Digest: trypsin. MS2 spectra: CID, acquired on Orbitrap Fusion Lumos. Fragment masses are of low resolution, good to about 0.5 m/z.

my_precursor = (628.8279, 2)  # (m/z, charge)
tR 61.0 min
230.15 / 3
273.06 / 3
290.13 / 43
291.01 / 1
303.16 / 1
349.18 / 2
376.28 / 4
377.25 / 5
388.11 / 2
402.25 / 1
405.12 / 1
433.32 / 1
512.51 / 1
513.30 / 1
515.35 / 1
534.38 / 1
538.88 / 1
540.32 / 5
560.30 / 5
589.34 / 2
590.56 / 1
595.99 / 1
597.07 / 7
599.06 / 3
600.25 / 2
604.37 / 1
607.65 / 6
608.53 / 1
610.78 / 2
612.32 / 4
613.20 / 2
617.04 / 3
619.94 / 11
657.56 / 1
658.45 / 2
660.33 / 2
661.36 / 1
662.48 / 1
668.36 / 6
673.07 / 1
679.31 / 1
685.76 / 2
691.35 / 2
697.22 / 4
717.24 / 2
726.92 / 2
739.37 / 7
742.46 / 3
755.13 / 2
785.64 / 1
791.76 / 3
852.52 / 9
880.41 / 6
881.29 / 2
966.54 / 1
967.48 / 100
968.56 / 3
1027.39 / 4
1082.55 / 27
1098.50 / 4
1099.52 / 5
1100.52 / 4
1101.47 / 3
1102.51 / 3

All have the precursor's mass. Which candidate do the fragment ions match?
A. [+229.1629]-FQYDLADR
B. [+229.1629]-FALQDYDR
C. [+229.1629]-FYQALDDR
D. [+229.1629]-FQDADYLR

C

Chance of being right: 0.99
Peak assignments:
  273.06 y2-NH3
  290.13 y2
  377.25 b1
  540.32 b2
  619.94 precursor-H2O++
  668.36 b3
  717.24 y6
  739.37 b4
  852.52 b5
  880.41 y7
  881.29 y7 isotope
  967.48 b6
  968.56 b6 isotope
  1082.55 b7